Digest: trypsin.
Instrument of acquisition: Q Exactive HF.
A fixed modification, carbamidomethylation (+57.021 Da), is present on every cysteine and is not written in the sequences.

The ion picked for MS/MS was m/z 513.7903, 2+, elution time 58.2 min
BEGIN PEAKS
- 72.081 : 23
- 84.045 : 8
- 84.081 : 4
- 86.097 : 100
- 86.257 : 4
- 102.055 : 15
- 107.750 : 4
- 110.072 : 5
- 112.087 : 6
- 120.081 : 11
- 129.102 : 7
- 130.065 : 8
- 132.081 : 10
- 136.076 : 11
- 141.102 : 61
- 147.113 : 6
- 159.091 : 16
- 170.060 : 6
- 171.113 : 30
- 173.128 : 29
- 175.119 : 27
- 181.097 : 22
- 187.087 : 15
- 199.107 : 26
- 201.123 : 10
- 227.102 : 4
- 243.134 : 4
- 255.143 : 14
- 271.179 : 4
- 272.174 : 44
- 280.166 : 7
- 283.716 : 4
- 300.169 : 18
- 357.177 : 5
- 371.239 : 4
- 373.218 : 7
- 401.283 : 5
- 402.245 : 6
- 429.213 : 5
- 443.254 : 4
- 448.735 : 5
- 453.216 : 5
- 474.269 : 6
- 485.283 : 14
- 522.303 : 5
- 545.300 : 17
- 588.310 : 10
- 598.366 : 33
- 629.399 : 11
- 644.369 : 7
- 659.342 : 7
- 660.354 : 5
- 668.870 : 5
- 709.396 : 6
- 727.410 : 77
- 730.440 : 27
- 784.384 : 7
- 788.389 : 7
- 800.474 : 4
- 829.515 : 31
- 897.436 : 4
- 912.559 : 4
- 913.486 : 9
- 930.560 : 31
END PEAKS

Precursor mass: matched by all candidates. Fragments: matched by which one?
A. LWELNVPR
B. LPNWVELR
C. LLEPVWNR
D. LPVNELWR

Answer: A

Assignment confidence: very high, 99%
Matched peaks: 72.08 is imm(V) | 84.05 is imm(E-H2O) | 86.10 is imm(L/I) | 102.06 is imm(E) | 112.09 is imm(R-NH3) | 159.09 is imm(W) | 175.12 is y_1 | 243.13 is int. EL | 255.14 is y_2-NH3 | 272.17 is y_2 | 300.17 is b_2 | 357.18 is int. ELN | 371.24 is y_3 | 429.21 is b_3 | 448.74 is y_7-NH3 2+ | 485.28 is y_4 | 598.37 is y_5 | 709.40 is y_6-H2O | 727.41 is y_6 | 913.49 is y_7